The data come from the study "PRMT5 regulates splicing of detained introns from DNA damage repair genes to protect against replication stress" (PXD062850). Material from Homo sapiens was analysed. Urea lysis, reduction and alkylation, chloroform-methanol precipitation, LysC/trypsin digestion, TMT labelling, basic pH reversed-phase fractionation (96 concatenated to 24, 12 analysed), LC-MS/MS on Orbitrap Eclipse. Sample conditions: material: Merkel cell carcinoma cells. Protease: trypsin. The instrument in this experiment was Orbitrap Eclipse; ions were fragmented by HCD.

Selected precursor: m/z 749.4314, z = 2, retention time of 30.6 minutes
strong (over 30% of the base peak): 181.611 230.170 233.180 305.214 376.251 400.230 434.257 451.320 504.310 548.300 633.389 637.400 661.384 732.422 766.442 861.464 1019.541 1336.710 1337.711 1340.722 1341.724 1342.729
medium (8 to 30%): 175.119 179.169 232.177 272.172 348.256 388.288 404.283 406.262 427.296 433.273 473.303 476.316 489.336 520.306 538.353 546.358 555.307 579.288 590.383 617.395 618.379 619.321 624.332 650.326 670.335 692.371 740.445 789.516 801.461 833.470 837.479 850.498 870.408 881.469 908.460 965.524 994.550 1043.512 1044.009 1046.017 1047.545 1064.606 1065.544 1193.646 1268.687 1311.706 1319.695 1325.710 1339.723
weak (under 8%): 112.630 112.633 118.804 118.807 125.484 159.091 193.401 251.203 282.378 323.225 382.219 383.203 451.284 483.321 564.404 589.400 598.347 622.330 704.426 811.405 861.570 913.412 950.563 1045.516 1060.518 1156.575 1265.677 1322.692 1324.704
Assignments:
y_1 +K(+304.21) 451.320
y_2 +W 637.400
y_3 +E 766.442
y_4 +A 837.479
y_5 +I 950.563
y_6 +N 1064.606
b_1 +(+304.21)-E 434.257
b_2 +N 548.300
b_3 +I 661.384
b_4 +A 732.422
b_5 +E 861.464
b_6 +W 1047.545
a_1 406.262
a_2 520.306
a_3 633.389
a_4 704.426
a_5 833.470
immonium W 159.091
tag ion 305.214
Best candidate: (+304.21)-ENIAEWK(+304.21) [fair, 80%]; else (+304.21)-AQLDEWK(+304.21) [speculative, 15%]
The evidence is split between these peptides.